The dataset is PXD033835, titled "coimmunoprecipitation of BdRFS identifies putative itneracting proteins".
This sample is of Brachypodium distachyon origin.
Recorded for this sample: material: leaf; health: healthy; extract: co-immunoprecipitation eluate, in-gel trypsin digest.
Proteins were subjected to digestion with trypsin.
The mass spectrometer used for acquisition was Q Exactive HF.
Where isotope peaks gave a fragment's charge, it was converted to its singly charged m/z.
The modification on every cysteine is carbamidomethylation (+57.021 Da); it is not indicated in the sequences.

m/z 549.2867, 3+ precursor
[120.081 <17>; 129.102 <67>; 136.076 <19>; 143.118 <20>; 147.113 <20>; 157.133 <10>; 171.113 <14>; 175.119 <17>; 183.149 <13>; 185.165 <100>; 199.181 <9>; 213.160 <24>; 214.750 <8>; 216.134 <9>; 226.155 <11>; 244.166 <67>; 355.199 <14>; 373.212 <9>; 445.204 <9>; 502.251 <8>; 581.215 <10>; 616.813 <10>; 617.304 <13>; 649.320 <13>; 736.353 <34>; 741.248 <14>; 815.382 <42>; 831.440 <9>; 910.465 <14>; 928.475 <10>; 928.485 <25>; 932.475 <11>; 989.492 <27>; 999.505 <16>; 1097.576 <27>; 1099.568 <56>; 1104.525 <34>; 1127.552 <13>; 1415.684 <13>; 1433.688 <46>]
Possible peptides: {"LVNSKDGPVSFEQ(deam)PK": "firm"}
Mods: deamidation on Q13; Chemical formula: C73H116N18O25; Matched intensity: 60%; Bonds covered: 11 of 14; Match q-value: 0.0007; Protein: Ribulose bisphosphate carboxylase/oxygenase activase, chloroplastic (LOC100836073, I1IJ15); Location: 364-378; Protein's organism: Brachypodium distachyon; Residues the ladder does not order: L1-V2, N3-S4, P8-V9
Peaks accounted for: 185.165 is a2 | 129.102 is y1-H2O | 244.166 is y2 | 1433.688 is y13 | 736.353 is y6 | 1104.525 is y10 | 989.492 is y9 | 213.160 is b2 | 147.113 is y1 | 120.081 is immonium F | 355.199 is y3-H2O | 649.320 is y5 | 1415.684 is y13-H2O | 932.475 is y8 | 226.155 is y2-H2O | 616.813 is y11(2+) | 373.212 is y3 | 216.134 is internal-SK | 445.204 is internal-NSKD | 502.251 is y4